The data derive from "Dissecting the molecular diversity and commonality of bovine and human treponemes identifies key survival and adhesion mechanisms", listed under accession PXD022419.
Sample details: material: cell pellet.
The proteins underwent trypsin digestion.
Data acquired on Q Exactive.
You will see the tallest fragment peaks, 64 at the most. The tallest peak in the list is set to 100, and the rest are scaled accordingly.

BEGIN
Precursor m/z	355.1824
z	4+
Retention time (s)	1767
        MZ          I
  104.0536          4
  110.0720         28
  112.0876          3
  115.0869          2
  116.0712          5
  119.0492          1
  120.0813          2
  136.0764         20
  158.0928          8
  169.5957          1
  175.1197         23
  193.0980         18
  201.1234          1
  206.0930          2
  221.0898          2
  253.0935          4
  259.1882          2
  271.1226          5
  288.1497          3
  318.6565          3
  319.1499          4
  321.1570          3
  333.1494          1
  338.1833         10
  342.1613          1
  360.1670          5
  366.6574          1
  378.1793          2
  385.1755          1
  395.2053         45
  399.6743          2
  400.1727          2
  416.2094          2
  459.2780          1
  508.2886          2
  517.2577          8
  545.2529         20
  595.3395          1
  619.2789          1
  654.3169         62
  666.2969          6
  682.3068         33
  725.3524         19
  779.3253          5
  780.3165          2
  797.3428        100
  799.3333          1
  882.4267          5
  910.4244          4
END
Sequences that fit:
1) MRQEHDLLGYR	0.99
Elemental formula: C60H96N20O18S
Precursor error: +5.1 ppm
Matched intensity: 82%
Bond coverage: 9 of 10
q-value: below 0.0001
Precursor neutral mass: 1416.700 Da
Order not fixed by the main ion series: M1-R2
Ion assignments: imm. M 104.0536, imm. H 110.0720, imm. R-NH3 112.0876, imm. Y 136.0764, y1-NH3 158.0928, y2++ 169.5957, y1 175.1197, int HD 253.0935, b2-NH3 271.1226, b2 288.1497, y2-NH3 321.1570, b5-NH3++ 333.1494, y2 338.1833, y3-NH3 378.1793, y3 395.2053, b3 416.2094, y4 508.2886, a4 517.2577, b4 545.2529, a5 654.3169, b5 682.3068, b6-H2O 779.3253, b6-NH3 780.3165, b6 797.3428, a7 882.4267, b7 910.4244